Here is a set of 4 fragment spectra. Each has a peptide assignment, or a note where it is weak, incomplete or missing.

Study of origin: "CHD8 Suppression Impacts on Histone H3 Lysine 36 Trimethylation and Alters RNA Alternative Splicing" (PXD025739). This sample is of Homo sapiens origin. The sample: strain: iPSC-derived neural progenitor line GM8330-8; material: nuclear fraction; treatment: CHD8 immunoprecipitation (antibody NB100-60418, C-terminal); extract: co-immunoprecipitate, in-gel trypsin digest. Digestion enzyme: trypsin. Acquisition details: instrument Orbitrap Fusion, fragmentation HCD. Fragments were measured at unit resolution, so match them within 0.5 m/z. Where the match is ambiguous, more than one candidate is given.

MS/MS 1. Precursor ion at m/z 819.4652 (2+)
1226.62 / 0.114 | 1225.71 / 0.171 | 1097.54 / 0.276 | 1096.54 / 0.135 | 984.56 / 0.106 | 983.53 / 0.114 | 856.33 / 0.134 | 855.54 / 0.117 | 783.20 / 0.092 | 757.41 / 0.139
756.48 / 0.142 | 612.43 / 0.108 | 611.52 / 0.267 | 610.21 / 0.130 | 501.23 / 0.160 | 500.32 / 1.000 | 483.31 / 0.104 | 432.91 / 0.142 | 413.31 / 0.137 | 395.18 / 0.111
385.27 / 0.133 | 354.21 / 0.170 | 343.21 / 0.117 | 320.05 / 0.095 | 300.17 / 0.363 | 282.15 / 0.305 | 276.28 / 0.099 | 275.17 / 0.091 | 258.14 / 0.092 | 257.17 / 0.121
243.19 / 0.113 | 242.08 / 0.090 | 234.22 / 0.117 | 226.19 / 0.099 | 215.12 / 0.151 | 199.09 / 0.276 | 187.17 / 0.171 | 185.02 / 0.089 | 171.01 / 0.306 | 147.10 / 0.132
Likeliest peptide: VVTIQ[Deamidated]LQVQQPQQK
Reliability: outside chance, 35%
Other contenders: VVTIQLQ[Deamidated]VQQPQQK, outside chance, 30%; VVTIQLQVQ[Deamidated]QPQQK, outside chance, 20%; VVTIQLQVQQ[Deamidated]PQQK, outside chance, 5%
The site of the modification is ambiguous.
Interpreted peaks for the first candidate: 147.10 is y1; 275.17 is y2; 500.32 is y4; 756.48 is y6; 855.54 is y7; 983.53 is y8; 1096.54 is y9; 1225.71 is y10; 199.09 is b2; 300.17 is b3; 413.31 is b4; 257.17 is y2-H2O; 483.31 is y4-NH3; 282.15 is b3-H2O; 171.01 is a2; 385.27 is a4 or y3-H2O; 501.23 is y4 13C; 1226.62 is y10 13C

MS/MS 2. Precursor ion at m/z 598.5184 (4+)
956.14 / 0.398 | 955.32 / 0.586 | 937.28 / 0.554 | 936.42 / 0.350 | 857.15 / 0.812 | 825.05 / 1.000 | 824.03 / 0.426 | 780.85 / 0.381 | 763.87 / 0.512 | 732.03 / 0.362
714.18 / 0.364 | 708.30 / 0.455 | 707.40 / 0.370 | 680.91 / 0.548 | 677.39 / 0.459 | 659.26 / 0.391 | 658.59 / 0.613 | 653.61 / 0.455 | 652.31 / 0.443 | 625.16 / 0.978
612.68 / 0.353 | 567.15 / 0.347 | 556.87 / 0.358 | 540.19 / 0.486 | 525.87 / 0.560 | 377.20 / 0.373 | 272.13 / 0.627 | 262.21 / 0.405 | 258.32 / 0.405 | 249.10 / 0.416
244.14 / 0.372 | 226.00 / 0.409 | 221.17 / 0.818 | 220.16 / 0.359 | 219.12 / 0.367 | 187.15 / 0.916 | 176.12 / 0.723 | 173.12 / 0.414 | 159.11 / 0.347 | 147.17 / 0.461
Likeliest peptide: GDVFTC[Carbamidomethyl]SVM[Oxidation]HEALHNHYTQ[Deamidated]K
Reliability: probable, 95%
Interpreted peaks: 147.17 is y1; 377.20 is y3; 540.19 is y4; 677.39 is y5; 936.42 is y15^2+; 173.12 is b2; 272.13 is b3; 244.14 is a3

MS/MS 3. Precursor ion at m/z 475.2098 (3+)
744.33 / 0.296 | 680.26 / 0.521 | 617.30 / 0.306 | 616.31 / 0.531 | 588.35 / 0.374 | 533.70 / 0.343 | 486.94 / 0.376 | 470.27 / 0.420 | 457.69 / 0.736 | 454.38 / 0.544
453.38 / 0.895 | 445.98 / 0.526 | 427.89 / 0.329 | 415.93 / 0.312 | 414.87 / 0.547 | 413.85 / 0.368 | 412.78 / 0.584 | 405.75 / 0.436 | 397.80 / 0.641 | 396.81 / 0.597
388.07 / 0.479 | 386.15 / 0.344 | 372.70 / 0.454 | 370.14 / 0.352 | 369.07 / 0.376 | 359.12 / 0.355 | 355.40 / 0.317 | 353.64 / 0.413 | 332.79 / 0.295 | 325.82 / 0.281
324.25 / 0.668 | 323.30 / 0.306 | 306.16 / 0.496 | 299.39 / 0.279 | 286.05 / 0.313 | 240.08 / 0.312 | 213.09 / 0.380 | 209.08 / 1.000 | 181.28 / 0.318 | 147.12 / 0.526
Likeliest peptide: HADQ[Deamidated]YKEQM[Oxidation]EK
Reliability: secure, 98%
Interpreted peaks: 147.12 is y1; 680.26 is y5; 209.08 is b2; 324.25 is b3; 616.31 is b5; 744.33 is b6; 372.70 is b6^2+; 181.28 is a2

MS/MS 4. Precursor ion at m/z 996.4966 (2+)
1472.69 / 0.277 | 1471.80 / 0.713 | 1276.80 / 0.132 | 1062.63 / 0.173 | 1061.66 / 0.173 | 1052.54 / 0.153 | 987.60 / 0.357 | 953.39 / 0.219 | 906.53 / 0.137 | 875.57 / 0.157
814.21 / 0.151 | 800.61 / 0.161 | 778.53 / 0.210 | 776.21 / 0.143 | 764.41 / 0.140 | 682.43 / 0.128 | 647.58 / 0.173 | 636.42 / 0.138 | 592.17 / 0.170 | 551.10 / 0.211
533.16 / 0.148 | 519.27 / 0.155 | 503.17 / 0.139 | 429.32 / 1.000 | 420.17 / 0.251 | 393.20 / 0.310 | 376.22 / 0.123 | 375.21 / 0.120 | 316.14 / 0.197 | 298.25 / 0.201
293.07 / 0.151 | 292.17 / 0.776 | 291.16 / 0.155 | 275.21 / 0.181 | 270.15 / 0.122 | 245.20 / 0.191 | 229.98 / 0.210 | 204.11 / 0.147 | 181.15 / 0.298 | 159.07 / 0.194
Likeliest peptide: YQTQPVTLGEVEQVQ[Deamidated]SGK
Reliability: secure, 98%
Interpreted peaks: 204.11 is y2; 291.16 is y3; 420.17 is y4; 519.27 is y5; 875.57 is y8; 1061.66 is y10; 1471.80 is y14; 800.61 is y15^2+; 292.17 is b2; 393.20 is b3; 275.21 is b2-NH3; 375.21 is b3-H2O; 376.22 is b3-NH3; 503.17 is b4-H2O; 987.60 is precursor-H2O^2+; 1472.69 is y14 13C